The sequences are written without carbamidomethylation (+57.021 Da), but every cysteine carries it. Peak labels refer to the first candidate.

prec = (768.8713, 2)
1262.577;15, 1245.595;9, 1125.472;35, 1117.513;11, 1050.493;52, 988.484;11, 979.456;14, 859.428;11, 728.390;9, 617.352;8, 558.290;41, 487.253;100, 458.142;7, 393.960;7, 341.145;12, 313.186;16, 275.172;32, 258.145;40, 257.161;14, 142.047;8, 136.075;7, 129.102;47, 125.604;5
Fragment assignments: y2 275.17; y4 487.25; y5 558.29; y7 728.39; y8 859.43; y9 988.48; y10 1117.51; y11 1245.60; b8 979.46; b9 1050.49; b11 1262.58; y1-H2O 129.10; y2-H2O 257.16; y2-NH3 258.15; int PDQ 341.15; imm. Y 136.08
Proposed sequence: KYQEEMGIAPDQK
ID confidence: 0.99
Runners-up: none in contention
Monoisotopic mass: 1535.7290 Da
Explained intensity: 83%
Cleavages seen: 8 of 12
From protein: Elongation factor G, mitochondrial (LOC113501033, A0A7E5WAX9)
Precursor neutral mass: 1535.728 Da

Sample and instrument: Organisms in this study: Spodoptera frugiperda and Trichoplusia ni. Sample conditions: strain: High Five; material: cells; extract: tryptic peptides, high pH reversed-phase prefractionated; method: MaxQuant Andromeda peak list, HCD FTMS. Proteolysis was carried out with trypsin. The software merged each recognised isotope cluster into one peak at charge 1.